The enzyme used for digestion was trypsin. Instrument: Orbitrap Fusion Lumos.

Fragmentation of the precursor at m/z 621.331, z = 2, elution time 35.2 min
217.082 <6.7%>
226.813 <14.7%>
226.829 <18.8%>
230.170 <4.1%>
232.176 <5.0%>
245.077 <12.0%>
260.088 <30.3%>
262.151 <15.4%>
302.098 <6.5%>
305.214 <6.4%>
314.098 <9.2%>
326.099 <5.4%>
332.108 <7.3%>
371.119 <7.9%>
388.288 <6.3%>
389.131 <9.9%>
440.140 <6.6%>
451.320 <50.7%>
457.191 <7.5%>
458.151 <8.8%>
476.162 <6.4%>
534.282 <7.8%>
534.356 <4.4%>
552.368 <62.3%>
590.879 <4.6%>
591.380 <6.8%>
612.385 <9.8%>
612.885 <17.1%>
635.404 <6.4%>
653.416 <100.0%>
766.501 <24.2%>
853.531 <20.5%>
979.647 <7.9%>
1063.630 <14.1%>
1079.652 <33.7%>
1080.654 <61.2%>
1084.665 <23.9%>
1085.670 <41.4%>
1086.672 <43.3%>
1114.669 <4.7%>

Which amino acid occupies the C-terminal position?
K, that is, lysine.

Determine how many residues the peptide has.
It has 9 residues.

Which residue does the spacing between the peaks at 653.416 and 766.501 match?
Here the gap is 113.085, a match for leucine or isoleucine (L/I) with its residue mass of 113.084.

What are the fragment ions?
y1 451.320; y2 552.368; y3 653.416; y4 766.501; y5 853.531; b3 260.088; b4 389.131; b5 476.162; y2-H2O 534.356; y3-H2O 635.404; b4-H2O 371.119; b5-H2O 458.151; ES internal 217.082; DE internal 245.077; GDE internal 302.098; DES-H2O internal 314.098; DES internal 332.108; cleaved tag 305.214

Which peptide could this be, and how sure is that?
SGDESLTTK[TMTpro]
How sure: very high

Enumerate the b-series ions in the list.
b3, b4 and b5.

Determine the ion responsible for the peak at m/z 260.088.
m/z 260.088 is b3: the first 3 residues (SGD), charge 1+.

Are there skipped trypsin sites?
The peptide contains none.